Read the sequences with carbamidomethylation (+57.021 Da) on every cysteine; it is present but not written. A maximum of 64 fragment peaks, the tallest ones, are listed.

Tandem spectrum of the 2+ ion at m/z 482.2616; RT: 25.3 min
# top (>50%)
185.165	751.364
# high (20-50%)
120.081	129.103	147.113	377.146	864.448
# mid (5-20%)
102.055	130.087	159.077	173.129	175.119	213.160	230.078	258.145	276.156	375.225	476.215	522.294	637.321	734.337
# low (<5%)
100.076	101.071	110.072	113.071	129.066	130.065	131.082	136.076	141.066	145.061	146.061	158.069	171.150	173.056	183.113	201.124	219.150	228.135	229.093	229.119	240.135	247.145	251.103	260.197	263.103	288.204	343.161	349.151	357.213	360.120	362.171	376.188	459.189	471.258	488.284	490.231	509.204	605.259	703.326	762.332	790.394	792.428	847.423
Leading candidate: VINDFVEK
Posterior probability: 0.99
Calculated monoisotopic mass: 962.5073 Da; Bond coverage: 7 of 7; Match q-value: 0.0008; Measured neutral mass: 962.509 Da
Peak labels:
imm E 102.055
imm F 120.081
y1-H2O+ 129.103
y1-NH3+ 130.087
y1+ 147.113
a2+ 185.165
int(VE-CO) 201.124
b2+ 213.160
int(FV-CO) 219.150
int(IN) 228.135
int(VE) 229.119
int(ND) 230.078
int(FV) 247.145
y2-H2O+ 258.145
int(DF) 263.103
y2+ 276.156
int(IND) 343.161
y3-H2O+ 357.213
int(DFV) 362.171
y3+ 375.225
y6++ 376.188
int(NDF) 377.146
int(NDFV) 476.215
int(INDF) 490.231
y4+ 522.294
y5+ 637.321
y6-NH3+ 734.337
y6+ 751.364
y7-NH3+ 847.423
y7+ 864.448

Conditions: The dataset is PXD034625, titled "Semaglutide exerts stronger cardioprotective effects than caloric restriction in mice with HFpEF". This sample is of Mus musculus origin. Proteins from plasma digested with trypsin, peptides fractionated offline (Dionex Ultimate 3000), separated by Easy-nLC 1200 and measured on Orbitrap Exploris 480 or Q Exactive HF; DDA library runs, DIA for samples. Recorded for this sample: material: blood plasma. Protein cleavage by trypsin. Spectra were acquired by HCD fragmentation.